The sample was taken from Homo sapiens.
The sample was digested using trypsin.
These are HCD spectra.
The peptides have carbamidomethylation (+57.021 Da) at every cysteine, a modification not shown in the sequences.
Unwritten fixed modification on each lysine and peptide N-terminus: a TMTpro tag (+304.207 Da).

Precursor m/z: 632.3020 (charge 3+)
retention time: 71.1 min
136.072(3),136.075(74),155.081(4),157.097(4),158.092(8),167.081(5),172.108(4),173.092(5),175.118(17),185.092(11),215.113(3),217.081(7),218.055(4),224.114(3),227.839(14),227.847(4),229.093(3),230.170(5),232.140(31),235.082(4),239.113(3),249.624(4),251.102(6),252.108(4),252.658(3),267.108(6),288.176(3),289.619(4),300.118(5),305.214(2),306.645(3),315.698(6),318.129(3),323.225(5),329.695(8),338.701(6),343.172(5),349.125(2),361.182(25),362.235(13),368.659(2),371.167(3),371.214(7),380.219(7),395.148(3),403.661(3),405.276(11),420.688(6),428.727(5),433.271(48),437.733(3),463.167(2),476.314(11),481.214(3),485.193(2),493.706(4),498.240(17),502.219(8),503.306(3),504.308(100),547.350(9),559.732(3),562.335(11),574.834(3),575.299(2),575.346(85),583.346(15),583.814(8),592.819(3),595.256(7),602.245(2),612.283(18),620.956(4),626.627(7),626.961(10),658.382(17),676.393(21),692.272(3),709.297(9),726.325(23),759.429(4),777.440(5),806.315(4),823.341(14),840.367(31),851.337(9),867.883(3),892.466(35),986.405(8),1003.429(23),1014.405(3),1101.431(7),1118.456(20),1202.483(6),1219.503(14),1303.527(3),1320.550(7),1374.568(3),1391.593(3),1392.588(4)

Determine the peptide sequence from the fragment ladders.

Since the precursor at m/z 632.3020 has charge 3+, its neutral mass is 1893.884 Da.

Reading the y ions from the C-terminus, with water plus a proton (19.018) as the start:
y1 175.118: +156.100 = R
y2 232.140: +57.022 = G
y3 361.182: +129.042 = E
y4 498.240: +137.058 = H
y5 612.283: +114.043 = N
y6 726.325: +114.042 = N
y7 840.367: +114.042 = N
y8 1003.429: +163.062 = Y
y9 1118.456: +115.027 = D
y10 1219.503: +101.047 = T
y11 1320.550: +101.047 = T
y12 1391.593: +71.043 = A
From the final y ion to the full peptide (MH+): 503.30 = a gap, perhaps A + Q, after taking off the terminal +304.21

From a start of one proton (1.007), the b ions read from the N-terminal end:
b1 362.235: +361.228 = G with the terminal +304.21
b2 433.271: +71.036 = A
b3 504.308: +71.037 = A
b4 575.346: +71.038 = A
b5 676.393: +101.047 = T
b6 777.440: +101.047 = T
b7 892.466: +115.026 = D

The match is the peptide GAAATTDYNNNHEGR. Its calculated mass is 1893.889 Da.

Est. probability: 0.99
Peaks accounted for: 175.118 [y1], 232.140 [y2], 361.182 [y3], 498.240 [y4], 249.624 [y4++], 612.283 [y5], 306.645 [y5++], 726.325 [y6], 840.367 [y7], 420.688 [y7++], 1003.429 [y8], 502.219 [y8++], 1118.456 [y9], 559.732 [y9++], 1219.503 [y10], 1320.550 [y11], 1391.593 [y12], 362.235 [b1], 433.271 [b2], 504.308 [b3], 575.346 [b4], 676.393 [b5], 777.440 [b6], 892.466 [b7], 158.092 [y1-NH3], 215.113 [y2-NH3], 343.172 [y3-H2O], 481.214 [y4-NH3], 595.256 [y5-NH3], 709.297 [y6-NH3], 823.341 [y7-NH3], 986.405 [y8-NH3], 493.706 [y8-NH3++], 1101.431 [y9-NH3], 1202.483 [y10-NH3], 1303.527 [y11-NH3], 1374.568 [y12-NH3], 658.382 [b5-H2O], 759.429 [b6-H2O], 405.276 [a2], 476.314 [a3], 547.350 [a4], 626.627 [precursor-NH3+++], 155.081 [AT-H2O internal], 173.092 [AT internal], 217.081 [TD internal], 224.114 [NH-CO internal], 229.093 [NN internal], 239.113 [HE-CO internal], 252.108 [NH internal], 267.108 [HE internal], 300.118 [TTD-H2O internal], 318.129 [TTD internal], 136.075 [immonium Y], 305.214 [tag ion], 626.961 [precursor-NH3+++ isotope], 1392.588 [y12 isotope]